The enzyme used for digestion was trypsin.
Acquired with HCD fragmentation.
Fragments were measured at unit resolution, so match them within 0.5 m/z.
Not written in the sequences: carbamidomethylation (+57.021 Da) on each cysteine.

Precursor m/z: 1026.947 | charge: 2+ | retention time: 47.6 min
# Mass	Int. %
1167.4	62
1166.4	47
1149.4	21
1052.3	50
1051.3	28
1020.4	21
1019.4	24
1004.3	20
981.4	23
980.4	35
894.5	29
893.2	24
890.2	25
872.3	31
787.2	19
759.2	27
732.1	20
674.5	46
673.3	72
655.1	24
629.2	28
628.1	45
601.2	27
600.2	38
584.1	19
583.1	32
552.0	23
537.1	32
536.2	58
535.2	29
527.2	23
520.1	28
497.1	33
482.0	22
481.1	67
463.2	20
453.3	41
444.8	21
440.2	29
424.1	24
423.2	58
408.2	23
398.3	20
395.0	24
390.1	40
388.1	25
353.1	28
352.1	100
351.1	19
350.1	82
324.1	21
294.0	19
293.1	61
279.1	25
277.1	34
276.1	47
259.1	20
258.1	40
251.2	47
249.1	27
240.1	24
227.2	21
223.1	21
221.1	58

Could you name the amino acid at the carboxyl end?
Lysine, written K.

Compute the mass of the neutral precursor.
The neutral mass is 2051.879 Da, from (m/z − 1.00728) × 2.

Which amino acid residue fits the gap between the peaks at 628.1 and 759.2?
Difference 131.1, in line with methionine (M) (residue mass 131.0).

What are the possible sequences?
MGYEFMGADASGYHLFEK
Confidence in the match: 99%

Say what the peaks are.
y2 = 276.1, a3 = 324.1, b3 = 352.1, b3 iso1 = 353.1, y3 = 423.2, b4-H2O = 463.2, b4 = 481.1, b4 iso1 = 482.0, y4 = 536.2, a5 = 600.2, b5 = 628.1, y5 = 673.3, b6 = 759.2, y8 = 980.4, y8 iso1 = 981.4, y10-NH3 = 1149.4, y10 = 1166.4

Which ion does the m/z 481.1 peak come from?
The ion at m/z 481.1 is b4, corresponding to the first 4 residues (MGYE), charge 1+.